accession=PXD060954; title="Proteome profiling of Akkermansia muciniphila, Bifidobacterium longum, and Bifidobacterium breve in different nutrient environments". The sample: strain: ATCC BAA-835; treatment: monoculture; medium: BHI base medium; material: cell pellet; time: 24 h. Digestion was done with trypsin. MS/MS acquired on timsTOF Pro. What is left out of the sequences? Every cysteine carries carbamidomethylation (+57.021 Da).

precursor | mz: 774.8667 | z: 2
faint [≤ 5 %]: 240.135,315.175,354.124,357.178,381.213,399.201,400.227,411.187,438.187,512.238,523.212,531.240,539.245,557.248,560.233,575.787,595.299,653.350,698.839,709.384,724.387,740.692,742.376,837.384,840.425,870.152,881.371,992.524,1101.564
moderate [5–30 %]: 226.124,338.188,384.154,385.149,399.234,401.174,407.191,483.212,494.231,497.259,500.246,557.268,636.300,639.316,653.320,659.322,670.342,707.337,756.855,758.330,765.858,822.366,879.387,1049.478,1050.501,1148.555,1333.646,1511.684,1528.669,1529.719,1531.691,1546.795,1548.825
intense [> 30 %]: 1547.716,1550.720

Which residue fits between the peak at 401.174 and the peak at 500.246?
A residue mass of 99.068, that of valine (V), matches the observed gap of 99.072.

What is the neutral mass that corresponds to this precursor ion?
M = (m/z − 1.00728) × 2 = 1547.719 Da.

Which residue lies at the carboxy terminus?
That is lysine (K).

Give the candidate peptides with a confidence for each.
TNGQVGIGDNVSMEK - very high

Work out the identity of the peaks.
b(5): 500.246
y(10): 1049.478
y(8): 879.387
parent-H2O++: 765.858
y(4): 494.231
b(4): 401.174
b(6): 557.268
b(7): 670.342
y(13): 1333.646
b(7)-NH3: 653.320
y(6): 707.337
y(7): 822.366
b(4)-NH3: 384.154
y(3): 407.191
y(11): 1148.555
b(5)-NH3: 483.212
int NGQV: 399.201

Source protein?
Outer membrane autotransporter barrel domain protein (Amuc_0687, B2UPY9), residues 152 to 166.

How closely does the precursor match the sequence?
m/z calculated: 774.8698. Resulting error: -4.0 ppm.